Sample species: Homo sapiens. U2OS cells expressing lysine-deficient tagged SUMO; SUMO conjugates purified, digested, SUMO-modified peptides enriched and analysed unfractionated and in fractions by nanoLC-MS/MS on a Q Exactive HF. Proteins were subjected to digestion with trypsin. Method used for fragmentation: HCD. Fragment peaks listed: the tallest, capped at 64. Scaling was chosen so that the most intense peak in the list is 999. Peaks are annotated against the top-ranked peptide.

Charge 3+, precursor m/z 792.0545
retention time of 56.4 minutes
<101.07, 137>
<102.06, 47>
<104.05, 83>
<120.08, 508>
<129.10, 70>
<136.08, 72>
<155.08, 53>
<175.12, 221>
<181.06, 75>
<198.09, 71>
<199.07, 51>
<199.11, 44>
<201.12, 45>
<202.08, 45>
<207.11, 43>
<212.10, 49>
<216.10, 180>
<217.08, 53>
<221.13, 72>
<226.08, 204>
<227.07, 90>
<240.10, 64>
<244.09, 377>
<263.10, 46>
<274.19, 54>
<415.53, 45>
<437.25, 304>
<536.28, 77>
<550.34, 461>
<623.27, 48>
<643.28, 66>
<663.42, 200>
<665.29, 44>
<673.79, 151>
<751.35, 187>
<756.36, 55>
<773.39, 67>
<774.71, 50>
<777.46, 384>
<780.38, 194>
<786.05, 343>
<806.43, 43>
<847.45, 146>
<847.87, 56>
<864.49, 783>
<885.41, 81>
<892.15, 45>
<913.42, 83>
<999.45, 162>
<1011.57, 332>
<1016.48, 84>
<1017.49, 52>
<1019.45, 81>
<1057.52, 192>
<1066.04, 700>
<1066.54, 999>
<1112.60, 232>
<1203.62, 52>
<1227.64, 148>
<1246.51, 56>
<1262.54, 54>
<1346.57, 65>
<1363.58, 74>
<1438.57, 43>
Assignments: y1 +R = 175.12 | y2 +V = 274.19 | y3 +Y = 437.25 | y4 +L = 550.34 | y5 +L = 663.42 | y6 +N = 777.46 | y7 +S = 864.49 | y8 +F = 1011.57 | y9 +T = 1112.60 | y10 +D = 1227.64 | y16^2+ = 1017.49 | y17^2+ +P = 1066.04 | b2 +QD = 244.09 | b6 = 773.39 | b8 +EN = 1016.48 | b10 +MD = 1262.54 | b11 +T = 1363.58 | y17-NH3^2+ = 1057.52 | b2-H2O = 226.08 | b2-NH3 = 227.07 | b5-NH3 = 643.28 | b6-NH3 = 756.36 | b7-NH3 = 885.41 | b8-NH3 = 999.45 | b10-NH3^2+ = 623.27 | b11-NH3 = 1346.57 | b11-NH3^2+ = 673.79 | b14-NH3^2+ = 847.87 | a1 = 101.07 | a2 = 216.10 | p-H2O^3+ = 786.05 | int DT-H2O = 199.07 | int SN = 202.08 | int DT = 217.08 | imm. E = 102.06 | imm. M = 104.05 | imm. F = 120.08 | imm. Y = 136.08 | y17^2+ M+1 = 1066.54
Match: QDPYRIENMDTFSNLLYVR
Probability correct: 0.99
Formula: C105H160N28O33S
Calculated monoisotopic mass: 2373.1423 Da
Mass error: -0.3 ppm
Intensity explained: 82%
Backbone bonds with an ion: 14 of 18
Neutral mass: 2373.142 Da
Residues the ladder does not order: Q1-D2, Y4-I6, E7-N8